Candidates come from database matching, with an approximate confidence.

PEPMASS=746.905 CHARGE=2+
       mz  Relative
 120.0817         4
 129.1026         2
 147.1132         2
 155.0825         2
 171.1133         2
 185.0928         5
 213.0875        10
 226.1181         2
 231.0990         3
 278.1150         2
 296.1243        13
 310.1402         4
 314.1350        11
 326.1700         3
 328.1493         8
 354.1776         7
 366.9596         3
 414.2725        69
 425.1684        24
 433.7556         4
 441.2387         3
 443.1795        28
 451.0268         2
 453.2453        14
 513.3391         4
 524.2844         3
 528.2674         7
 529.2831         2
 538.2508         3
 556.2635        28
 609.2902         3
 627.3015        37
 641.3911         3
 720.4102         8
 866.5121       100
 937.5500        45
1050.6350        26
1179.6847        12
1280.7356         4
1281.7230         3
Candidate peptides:
* DPTELAPQQVPGIK | very strong
Formula: C66H109N17O22
Monoisotopic mass: 1491.7933 Da
Matched intensity: 93%
Cleavages seen: 8 of 13
Protein match: Carbohydrate sulfotransferase 8 (CHST8, Q9H2A9)
Residues: 33-46
Precursor neutral mass: 1491.795 Da
Residues the ladder does not order: D1-P2, P7-Q9, P11-I13
Peak assignments: y1-H2O (129.1026) | y1 (147.1132) | internal PG (155.0825) | internal GI (171.1133) | a2 (185.0928) | b2 (213.0875) | internal PQ (226.1181) | internal TE (231.0990) | b3-H2O (296.1243) | internal PTE-H2O (310.1402) | b3 (314.1350) | internal PTE (328.1493) | internal PQQ (354.1776) | y4 (414.2725) | b4-H2O (425.1684) | y8++ (433.7556) | internal PTEL (441.2387) | b4 (443.1795) | internal PQQV (453.2453) | y5 (513.3391) | a5 (528.2674) | b5-H2O (538.2508) | b5 (556.2635) | b6-H2O (609.2902) | b6 (627.3015) | y8 (866.5121) | y9 (937.5500) | y10 (1050.6350) | y11 (1179.6847) | y12 (1280.7356)

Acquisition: Sample: Homo sapiens. For these spectra the fragmentation method was HCD.